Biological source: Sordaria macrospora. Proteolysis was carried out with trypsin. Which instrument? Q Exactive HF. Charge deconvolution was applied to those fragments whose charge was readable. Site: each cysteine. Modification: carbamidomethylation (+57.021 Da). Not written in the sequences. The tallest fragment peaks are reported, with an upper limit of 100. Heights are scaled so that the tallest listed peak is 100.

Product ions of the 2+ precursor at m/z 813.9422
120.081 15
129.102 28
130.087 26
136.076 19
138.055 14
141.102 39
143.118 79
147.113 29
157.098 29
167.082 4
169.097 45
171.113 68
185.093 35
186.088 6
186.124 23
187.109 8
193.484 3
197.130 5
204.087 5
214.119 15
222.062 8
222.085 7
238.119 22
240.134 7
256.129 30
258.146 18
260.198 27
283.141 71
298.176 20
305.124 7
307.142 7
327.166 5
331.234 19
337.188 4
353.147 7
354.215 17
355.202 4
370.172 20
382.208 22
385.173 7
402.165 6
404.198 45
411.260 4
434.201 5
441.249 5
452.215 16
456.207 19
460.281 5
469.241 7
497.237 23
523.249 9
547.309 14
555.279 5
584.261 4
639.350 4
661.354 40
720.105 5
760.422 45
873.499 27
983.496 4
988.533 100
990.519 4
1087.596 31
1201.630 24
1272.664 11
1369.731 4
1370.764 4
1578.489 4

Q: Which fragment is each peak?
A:
y1 +K 147.113
y2 +L 260.198
y3 +A 331.234
y4 +E 460.281
y5 +S 547.309
y6 +N 661.354
y7 +V 760.422
y8 +I 873.499
y9 +D 988.533
y10 +V 1087.596
y11 +N 1201.630
y12 +A 1272.664
y13 +P 1369.731
b2 +AV 171.113
b3 +S 258.146
b4 +P 355.202
b7 +ANV 639.350
y1-H2O 129.102
y1-NH3 130.087
b3-H2O 240.134
b4-H2O 337.188
b6-NH3 523.249
a2 143.118
internal PA-CO 141.102
internal SP-CO 157.098
internal SP-H2O 167.082
internal PA 169.097
internal SP 185.093
internal AN 186.088
internal NV-CO 186.124
internal VS 187.109
internal NV 214.119
internal SPA-H2O 238.119
internal SPA 256.129
internal PAN 283.141
internal SPAN 370.172
internal PANV 382.208
internal NSEA 402.165
internal PANVD 497.237

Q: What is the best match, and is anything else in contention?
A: AVSPANVDIVNSEALK
Conf.: very strong